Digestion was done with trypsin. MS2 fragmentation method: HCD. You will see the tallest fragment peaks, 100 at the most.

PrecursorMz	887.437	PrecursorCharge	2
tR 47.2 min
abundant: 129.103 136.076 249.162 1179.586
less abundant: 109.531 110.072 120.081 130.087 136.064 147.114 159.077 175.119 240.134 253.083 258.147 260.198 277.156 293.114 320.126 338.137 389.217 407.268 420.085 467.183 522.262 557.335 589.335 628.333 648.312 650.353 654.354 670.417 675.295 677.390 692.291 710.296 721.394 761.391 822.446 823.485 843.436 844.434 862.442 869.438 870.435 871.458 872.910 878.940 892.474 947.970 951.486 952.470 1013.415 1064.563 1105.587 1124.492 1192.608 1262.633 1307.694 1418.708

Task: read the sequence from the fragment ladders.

The 2+ precursor at m/z 887.437 corresponds to a neutral mass of 1772.859 Da.

y ladder, read from the C-terminal end, beginning with water plus a proton (19.018):
y1 147.114: +128.096 = K
y2 260.198: +113.084 = L/I
y3 407.268: +147.070 = F
y5 650.353: +243.085 = perhaps D + Q, or E + N, or G + W (order unknown)
y6 721.394: +71.041 = A
y7 822.446: +101.052 = T
y8 951.486: +129.040 = E
y9 1064.563: +113.077 = L/I
y10 1179.586: +115.023 = D
y11 1307.694: +128.108 = K
From the final y ion to the full peptide (MH+): 466.17 = a gap of unknown composition

With a proton (1.007) as the starting point, the b ladder from the N-terminus reads:
b? 338.137: +337.130 = a gap of unknown composition
b? 467.183: +129.046 = E
b? 710.296: +243.113 = perhaps D + K, or G + W (order unknown)

Partial sequence: [337.130]EKDLETA[243.085]FLK. L = Leu or Ile.

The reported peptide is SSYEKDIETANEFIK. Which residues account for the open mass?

SSY accounts for the 337.130 gap (calc. 337.127).
NE accounts for the 243.085 gap (calc. 243.086).
Whole peptide: calculated 1772.847 Da, measured 1772.859.

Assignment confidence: almost certain, 99%
Explained peaks: imm F 120.081, y1-H2O 129.103, y1-NH3 130.087, imm Y 136.076, y1 147.114, internal EK-H2O 240.134, internal EK 258.147, y2 260.198, internal YE 293.114, b3-H2O 320.126, b3 338.137, y3 407.268, b4 467.183, y5 650.353, y11^2 654.354, b12-H2O^2 675.295, b6-H2O 692.291, b6 710.296, y6 721.394, y7 822.446, precursor-NH3^2 878.940, y8 951.486, y9 1064.563, y10 1179.586, y11 1307.694, y12-H2O 1418.708